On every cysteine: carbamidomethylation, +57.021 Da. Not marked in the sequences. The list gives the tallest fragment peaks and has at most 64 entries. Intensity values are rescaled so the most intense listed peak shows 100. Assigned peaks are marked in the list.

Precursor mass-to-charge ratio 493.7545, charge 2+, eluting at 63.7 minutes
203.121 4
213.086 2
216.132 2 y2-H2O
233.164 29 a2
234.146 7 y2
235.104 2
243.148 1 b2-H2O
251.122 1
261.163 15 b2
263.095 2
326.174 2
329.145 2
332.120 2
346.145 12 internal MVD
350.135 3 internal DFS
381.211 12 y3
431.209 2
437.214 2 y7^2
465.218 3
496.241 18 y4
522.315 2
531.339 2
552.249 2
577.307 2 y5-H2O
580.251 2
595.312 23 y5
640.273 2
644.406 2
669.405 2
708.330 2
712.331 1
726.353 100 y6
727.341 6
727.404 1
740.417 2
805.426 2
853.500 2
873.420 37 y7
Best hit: LFMVDFSK
ID confidence: firm, 99%
Modifications: none; Molecular formula: C47H71N9O12S; Precursor mass error: +0.2 ppm; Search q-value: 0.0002; Taxon: Oncorhynchus mykiss; Neutral mass: 985.494 Da; Stretches of unproven order: S7-K8

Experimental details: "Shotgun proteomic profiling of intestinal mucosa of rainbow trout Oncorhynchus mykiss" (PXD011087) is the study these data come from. Material from Oncorhynchus mykiss was analysed. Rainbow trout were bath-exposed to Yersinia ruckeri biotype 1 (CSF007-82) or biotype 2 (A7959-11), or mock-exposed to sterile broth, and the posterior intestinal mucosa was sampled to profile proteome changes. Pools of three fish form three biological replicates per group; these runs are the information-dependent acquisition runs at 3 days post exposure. Sample details: material: posterior intestinal mucosa; treatment: Yersinia ruckeri biotype 1 (CSF007-82) bath exposure; time: 3 days post exposure; extract: FASP tryptic digest. Digestion enzyme: trypsin. For these measurements the instrument was TripleTOF 5600.